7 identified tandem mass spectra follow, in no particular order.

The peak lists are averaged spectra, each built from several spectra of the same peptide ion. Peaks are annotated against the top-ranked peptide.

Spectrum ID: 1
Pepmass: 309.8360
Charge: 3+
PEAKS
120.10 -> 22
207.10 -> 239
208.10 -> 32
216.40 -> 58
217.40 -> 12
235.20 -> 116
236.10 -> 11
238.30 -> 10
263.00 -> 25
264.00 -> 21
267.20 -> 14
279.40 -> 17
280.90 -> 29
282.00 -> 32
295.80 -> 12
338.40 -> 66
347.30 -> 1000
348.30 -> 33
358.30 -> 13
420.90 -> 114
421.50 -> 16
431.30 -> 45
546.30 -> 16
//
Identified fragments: 120.10 imm F, 207.10 a2, 216.40 y4(2+), 235.20 b2, 280.90 y7(3+), 338.40 y6-H2O(2+), 347.30 y6(2+), 420.90 y7(2+), 431.30 y4, 546.30 y5
Proposed sequence: SFFDGVKK 0.99

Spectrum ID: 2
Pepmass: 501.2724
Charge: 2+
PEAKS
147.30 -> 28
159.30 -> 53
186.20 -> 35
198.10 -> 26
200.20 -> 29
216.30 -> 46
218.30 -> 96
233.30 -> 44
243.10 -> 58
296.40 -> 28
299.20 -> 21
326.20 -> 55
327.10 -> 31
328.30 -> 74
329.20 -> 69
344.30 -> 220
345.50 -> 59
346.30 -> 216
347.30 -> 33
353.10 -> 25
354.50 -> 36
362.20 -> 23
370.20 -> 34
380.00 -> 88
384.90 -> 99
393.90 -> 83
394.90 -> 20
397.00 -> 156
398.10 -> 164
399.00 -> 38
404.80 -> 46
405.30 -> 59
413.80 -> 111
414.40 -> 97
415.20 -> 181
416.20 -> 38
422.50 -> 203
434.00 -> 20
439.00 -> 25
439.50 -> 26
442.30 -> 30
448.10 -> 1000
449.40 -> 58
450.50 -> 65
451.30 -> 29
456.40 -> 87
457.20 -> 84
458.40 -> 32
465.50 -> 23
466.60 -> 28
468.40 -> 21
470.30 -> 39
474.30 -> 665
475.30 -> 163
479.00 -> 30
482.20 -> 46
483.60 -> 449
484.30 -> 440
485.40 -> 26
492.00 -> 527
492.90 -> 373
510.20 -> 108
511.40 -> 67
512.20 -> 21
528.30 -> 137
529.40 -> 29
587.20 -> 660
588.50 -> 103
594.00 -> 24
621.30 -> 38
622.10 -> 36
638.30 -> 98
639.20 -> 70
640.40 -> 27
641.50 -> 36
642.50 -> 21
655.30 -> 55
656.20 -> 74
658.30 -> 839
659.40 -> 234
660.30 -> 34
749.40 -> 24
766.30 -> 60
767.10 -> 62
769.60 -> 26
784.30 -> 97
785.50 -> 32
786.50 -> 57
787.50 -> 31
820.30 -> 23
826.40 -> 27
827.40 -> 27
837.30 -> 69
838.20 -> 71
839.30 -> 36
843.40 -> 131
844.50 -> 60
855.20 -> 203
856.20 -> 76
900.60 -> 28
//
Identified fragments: 198.10 b3-H2O, 218.30 y2, 326.20 b4-H2O, 344.30 b4, 346.30 y3, 393.90 y7(2+), 398.10 b5-NH3, 399.00 b5-NH3 M+1, 415.20 b5, 416.20 b5 M+1, 422.50 y8(2+), 456.40 y4-H2O, 474.30 y4, 475.30 y4 M+1, 492.00 precursor-H2O(2+), 510.20 b6-H2O, 528.30 b6, 529.40 b6 M+1, 587.20 y5, 638.30 b7-H2O, 656.20 b7, 658.30 y6, 659.40 y6 M+1, 766.30 b8-H2O, 784.30 b8, 786.50 y7, 787.50 y7 M+1, 843.40 y8, 844.50 y8 M+1, 855.20 b9, 856.20 b9 M+1
Proposed sequence: TGGQALQQAK 0.99

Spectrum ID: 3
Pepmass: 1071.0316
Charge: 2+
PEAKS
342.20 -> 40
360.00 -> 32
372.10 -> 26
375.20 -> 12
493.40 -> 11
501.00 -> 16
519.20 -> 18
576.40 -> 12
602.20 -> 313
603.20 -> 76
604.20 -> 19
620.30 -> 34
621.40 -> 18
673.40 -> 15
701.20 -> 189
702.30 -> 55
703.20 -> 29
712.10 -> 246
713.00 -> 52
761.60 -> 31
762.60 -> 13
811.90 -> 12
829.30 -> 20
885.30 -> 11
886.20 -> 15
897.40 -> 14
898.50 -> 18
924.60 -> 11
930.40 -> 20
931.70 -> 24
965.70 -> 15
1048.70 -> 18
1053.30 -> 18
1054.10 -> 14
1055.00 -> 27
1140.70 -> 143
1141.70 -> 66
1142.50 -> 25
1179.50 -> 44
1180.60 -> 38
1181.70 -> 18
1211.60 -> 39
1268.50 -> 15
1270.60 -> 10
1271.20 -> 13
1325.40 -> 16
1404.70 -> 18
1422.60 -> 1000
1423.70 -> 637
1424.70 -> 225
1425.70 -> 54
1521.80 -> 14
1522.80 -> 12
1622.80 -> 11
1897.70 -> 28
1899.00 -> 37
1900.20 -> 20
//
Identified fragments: 372.10 b3, 375.20 y3, 602.20 b5-H2O, 620.30 b5, 701.20 b6-H2O, 712.10 y14(2+), 761.60 y15(2+), 829.30 y7, 1140.70 y10, 1141.70 y10 M+1, 1422.60 y14, 1423.70 y14 M+1, 1897.70 b18, 1899.00 y18, 1900.20 y18 M+1
Proposed sequence: Q(pyro)MEFTVPGGAPITGFLHMPK 0.99

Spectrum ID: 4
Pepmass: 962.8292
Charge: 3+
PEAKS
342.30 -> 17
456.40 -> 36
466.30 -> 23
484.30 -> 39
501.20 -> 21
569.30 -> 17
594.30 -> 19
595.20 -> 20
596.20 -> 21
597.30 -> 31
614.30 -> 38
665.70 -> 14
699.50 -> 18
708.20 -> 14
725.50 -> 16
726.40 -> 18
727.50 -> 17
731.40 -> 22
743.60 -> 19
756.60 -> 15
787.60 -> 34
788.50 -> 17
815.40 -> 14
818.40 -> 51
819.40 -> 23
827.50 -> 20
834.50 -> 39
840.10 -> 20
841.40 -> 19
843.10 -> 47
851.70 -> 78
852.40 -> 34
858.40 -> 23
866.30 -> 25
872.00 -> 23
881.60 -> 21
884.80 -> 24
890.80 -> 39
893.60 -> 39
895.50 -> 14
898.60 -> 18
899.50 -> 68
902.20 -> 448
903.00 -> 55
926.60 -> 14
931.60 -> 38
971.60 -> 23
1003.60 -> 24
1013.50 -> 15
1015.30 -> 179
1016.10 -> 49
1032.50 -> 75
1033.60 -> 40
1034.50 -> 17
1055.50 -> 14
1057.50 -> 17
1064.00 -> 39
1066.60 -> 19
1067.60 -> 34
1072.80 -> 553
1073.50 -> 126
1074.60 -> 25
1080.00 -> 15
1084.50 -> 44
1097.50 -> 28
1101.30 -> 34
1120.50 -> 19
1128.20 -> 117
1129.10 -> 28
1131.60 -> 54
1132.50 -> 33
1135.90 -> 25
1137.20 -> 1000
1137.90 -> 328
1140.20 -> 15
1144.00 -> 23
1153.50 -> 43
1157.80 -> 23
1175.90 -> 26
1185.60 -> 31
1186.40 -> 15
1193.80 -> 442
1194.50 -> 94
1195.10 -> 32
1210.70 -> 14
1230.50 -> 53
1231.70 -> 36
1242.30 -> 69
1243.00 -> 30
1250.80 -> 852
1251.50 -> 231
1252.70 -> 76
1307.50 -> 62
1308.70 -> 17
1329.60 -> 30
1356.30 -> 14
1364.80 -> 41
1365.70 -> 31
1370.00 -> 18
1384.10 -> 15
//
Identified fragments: 501.20 b5, 614.30 b6, 731.40 y6, 818.40 y7, 819.40 y7 M+1, 858.40 b8, 902.20 y16(2+), 931.60 y8, 1015.30 y18(2+), 1032.50 y9, 1033.60 y9 M+1, 1072.80 y19(2+), 1084.50 b10, 1128.20 y20-H2O(2+), 1131.60 y10, 1132.50 y10 M+1, 1137.20 y20(2+), 1137.90 b21-H2O(2+), 1185.60 b11, 1186.40 b11 M+1, 1193.80 y21(2+), 1250.80 y22(2+), 1364.80 y24(2+)
Proposed sequence: SADINLEDLITQEDVVVTLSHQGYVK 0.99

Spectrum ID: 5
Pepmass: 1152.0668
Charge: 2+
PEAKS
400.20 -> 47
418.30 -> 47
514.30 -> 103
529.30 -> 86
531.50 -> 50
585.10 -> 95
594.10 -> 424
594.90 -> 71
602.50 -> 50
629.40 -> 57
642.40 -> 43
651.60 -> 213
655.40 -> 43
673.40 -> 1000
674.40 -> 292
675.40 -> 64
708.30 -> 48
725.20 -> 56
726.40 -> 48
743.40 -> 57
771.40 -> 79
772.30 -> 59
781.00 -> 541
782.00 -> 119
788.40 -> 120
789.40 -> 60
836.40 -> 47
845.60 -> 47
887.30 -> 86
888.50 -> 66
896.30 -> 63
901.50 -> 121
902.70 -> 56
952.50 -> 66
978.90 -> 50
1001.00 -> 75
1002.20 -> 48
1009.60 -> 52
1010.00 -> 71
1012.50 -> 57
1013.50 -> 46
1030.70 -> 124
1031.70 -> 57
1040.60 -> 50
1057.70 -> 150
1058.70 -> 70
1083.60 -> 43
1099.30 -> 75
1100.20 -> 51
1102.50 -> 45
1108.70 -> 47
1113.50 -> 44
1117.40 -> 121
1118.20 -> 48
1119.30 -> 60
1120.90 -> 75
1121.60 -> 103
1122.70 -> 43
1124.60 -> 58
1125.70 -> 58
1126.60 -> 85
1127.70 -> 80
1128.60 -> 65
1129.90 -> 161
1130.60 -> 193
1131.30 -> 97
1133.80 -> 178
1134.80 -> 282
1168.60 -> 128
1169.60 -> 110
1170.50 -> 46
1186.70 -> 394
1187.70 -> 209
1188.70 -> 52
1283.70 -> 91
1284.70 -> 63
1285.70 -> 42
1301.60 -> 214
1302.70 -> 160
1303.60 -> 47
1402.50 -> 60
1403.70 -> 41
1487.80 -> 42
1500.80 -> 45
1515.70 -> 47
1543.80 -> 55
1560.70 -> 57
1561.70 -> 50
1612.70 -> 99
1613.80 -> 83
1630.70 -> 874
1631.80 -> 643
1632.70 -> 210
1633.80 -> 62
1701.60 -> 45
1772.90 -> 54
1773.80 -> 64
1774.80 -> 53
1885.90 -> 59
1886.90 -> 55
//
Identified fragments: 418.30 y4, 514.30 y5-NH3, 529.30 y10(2+), 594.10 y11(2+), 651.60 y12(2+), 655.40 y7-H2O, 673.40 y7, 674.40 y7 M+1, 743.40 b6, 771.40 y8-NH3, 781.00 y15(2+), 788.40 y8, 789.40 y8 M+1, 901.50 y9, 952.50 y18(2+), 1009.60 y19(2+), 1040.60 y10-NH3, 1057.70 y10, 1058.70 y10 M+1, 1102.50 y20(2+), 1117.40 b10, 1168.60 y11-H2O, 1186.70 y11, 1187.70 y11 M+1, 1283.70 y12-H2O, 1301.60 y12, 1302.70 y12 M+1, 1402.50 b12, 1403.70 b12 M+1, 1515.70 b13, 1543.80 y15-NH3, 1560.70 y15, 1561.70 y15 M+1, 1612.70 b14-H2O, 1613.80 b14-H2O M+1, 1630.70 b14, 1631.80 b14 M+1, 1773.80 y17-NH3, 1774.80 y17-NH3 M+1
Proposed sequence: VWNITEGSDDERIDAAIAATR 0.99

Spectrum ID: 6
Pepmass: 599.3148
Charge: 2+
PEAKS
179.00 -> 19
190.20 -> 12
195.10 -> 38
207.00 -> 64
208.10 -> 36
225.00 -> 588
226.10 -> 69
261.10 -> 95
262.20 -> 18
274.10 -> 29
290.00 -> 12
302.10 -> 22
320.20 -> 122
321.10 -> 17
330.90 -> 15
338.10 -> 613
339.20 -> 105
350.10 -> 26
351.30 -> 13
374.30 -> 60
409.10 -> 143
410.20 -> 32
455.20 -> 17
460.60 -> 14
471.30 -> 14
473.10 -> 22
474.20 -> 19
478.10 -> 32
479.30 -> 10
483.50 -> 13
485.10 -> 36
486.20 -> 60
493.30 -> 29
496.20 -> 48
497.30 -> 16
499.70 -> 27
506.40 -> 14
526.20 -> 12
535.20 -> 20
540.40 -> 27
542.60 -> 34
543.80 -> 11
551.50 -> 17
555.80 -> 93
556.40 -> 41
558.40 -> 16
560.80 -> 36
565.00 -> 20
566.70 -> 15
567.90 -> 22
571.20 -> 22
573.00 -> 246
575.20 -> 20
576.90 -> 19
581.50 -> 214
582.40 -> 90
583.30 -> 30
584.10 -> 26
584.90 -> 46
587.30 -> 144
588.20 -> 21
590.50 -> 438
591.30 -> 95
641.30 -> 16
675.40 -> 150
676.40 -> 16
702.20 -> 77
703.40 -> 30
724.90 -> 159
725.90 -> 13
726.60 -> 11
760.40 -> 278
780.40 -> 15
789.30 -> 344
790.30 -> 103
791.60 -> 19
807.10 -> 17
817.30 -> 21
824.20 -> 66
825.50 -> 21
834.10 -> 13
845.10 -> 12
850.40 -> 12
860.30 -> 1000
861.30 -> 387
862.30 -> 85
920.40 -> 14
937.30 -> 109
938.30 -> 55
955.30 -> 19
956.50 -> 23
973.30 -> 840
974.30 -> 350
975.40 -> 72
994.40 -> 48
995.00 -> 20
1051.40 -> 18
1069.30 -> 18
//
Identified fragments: 207.00 b2-H2O, 225.00 b2, 261.10 y3, 320.20 b3-H2O, 338.10 b3, 374.30 y4, 409.10 b4, 410.20 b4 M+1, 473.10 y5, 478.10 b5-H2O, 479.30 b5-H2O M+1, 496.20 b5, 497.30 b5 M+1, 555.80 y11(2+), 587.30 y6, 588.20 y6 M+1, 590.50 precursor-H2O(2+), 702.20 y7, 789.30 y8, 790.30 y8 M+1, 824.20 b8, 860.30 y9, 861.30 y9 M+1, 937.30 b9, 938.30 b9 M+1, 956.50 y10-NH3, 973.30 y10, 974.30 y10 M+1, 994.40 b10
Proposed sequence: SHIASDNVLGGK 0.99

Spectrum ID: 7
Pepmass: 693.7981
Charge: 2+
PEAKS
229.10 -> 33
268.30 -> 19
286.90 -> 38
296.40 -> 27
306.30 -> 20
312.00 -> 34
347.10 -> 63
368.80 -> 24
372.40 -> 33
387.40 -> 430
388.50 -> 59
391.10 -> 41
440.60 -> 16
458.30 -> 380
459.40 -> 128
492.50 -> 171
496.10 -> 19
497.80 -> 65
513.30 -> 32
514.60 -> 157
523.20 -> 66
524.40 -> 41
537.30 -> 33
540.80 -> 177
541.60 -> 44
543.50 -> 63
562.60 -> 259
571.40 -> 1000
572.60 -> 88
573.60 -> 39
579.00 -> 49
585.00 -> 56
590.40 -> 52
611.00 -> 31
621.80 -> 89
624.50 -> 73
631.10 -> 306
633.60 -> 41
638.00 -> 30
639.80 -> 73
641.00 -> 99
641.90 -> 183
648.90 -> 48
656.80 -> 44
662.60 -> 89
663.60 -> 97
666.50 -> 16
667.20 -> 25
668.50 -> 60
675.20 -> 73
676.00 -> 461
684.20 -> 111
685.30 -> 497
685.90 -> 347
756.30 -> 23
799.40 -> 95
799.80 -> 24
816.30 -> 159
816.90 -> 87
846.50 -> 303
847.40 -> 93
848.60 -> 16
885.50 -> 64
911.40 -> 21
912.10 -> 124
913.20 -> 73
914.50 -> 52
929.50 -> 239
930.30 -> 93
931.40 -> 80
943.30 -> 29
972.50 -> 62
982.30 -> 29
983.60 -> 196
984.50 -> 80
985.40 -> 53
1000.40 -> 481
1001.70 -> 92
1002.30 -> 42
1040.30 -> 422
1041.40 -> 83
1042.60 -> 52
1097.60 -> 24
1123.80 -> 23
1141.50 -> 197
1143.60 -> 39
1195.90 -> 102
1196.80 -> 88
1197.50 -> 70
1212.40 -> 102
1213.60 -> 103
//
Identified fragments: 229.10 b2-NH3, 347.10 b3, 387.40 y3, 388.50 y3 M+1, 458.30 y4, 459.40 y4 M+1, 492.50 y8(2+), 513.30 a5, 523.20 b5-H2O, 571.40 y5, 572.60 y5 M+1, 668.50 y6-H2O, 684.20 b6-NH3, 799.40 b7-NH3, 816.30 b7, 846.50 y7, 847.40 y7 M+1, 911.40 b8-H2O, 929.50 b8, 982.30 b9-H2O, 983.60 y8, 984.50 y8 M+1, 1000.40 b9, 1040.30 y9, 1041.40 y9 M+1, 1097.60 b10, 1141.50 y10, 1212.40 b11
Proposed sequence: NMTGHC(cam)DIAPDR 0.99

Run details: The sample material stems from Escherichia coli. Peptide fragmentation: CID. Low-resolution MS/MS; allow 0.5 m/z on fragment masses.